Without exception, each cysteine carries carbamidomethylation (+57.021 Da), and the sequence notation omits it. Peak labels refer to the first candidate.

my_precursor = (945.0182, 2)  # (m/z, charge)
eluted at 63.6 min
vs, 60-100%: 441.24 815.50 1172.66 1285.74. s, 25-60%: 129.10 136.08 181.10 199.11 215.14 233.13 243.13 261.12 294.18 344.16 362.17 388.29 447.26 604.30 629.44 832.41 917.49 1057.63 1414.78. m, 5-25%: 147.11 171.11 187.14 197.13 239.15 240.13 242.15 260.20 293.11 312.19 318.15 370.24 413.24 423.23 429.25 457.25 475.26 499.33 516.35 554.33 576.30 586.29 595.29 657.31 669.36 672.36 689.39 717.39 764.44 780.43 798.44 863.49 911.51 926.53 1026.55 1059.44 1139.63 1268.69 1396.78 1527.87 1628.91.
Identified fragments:
y1-H2O	129.10
Y immonium	136.08
y1	147.11
int(PT-CO)	171.11
int(PT-H2O)	181.10
int(TL-CO)	187.14
int(TL-H2O)	197.13
int(PT)	199.11
int(TL)	215.14
a2	233.13
int(LQ)	242.15
int(LE)	243.13
y2	260.20
b2	261.12
int(PTL-H2O)	294.18
int(PTL)	312.19
b3-H2O	344.16
b3	362.17
y3	388.29
int(PTLE)	441.24
a4	447.26
b4-H2O	457.25
b4	475.26
y4-NH3	499.33
y4	516.35
a5	576.30
b5-H2O	586.29
b5	604.30
y5	629.44
a6	689.39
b6	717.39
y13 2+	764.44
y7	815.50
b7	832.41
y15 2+	863.49
y8-H2O	926.53
y9	1057.63
y10	1172.66
y11	1285.74
y12-H2O	1396.78
y12	1414.78
y13	1527.87
y14	1628.91
Leading candidate: YPTLEIDIEGELQKLK
Confidence in the match: confident, 99%
Precursor mass error: +1.3 ppm
Backbone bonds with an ion: 13 of 15
Source protein: Adenylosuccinate synthetase isozyme 2 (ADSS2, P30520)
Position in protein: 206-221
Protein's organism: Homo sapiens
Observed mass: 1888.022 Da

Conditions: Organism: Homo sapiens. Tandem mass spectra were obtained by HCD.